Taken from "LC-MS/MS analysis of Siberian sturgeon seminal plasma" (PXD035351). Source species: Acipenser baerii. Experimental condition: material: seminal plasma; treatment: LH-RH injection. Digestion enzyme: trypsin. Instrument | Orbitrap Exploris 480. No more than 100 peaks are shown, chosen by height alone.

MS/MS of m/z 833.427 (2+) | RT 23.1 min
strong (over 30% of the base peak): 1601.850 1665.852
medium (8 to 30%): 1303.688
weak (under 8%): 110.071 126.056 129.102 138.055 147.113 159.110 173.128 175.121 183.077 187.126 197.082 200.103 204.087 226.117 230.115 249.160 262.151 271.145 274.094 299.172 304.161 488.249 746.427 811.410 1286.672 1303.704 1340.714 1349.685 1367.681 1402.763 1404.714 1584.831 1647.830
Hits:
* AQVPAHAVM[+15.9949]TRPESR [favoured]
* AQVP[+15.9949]AHAVMTRPESR [outside chance]
Peak labels (best match): precursor+ at 1665.852 | y(12)-CH4SO+ at 1303.688 | b(2)+ at 200.103 | y(2)+ at 262.151 | y(12)+ at 1367.681 | y(1)+ at 175.121 | y(12)-H2O+ at 1349.685 | y(4)+ at 488.249 | b(13)-CH4SO+ at 1340.714 | immonium H at 110.071 | b(13)+ at 1404.714 | y(13)-CH4SO+ at 1402.763 | b(3)+ at 299.172 | b(2)-NH3+ at 183.077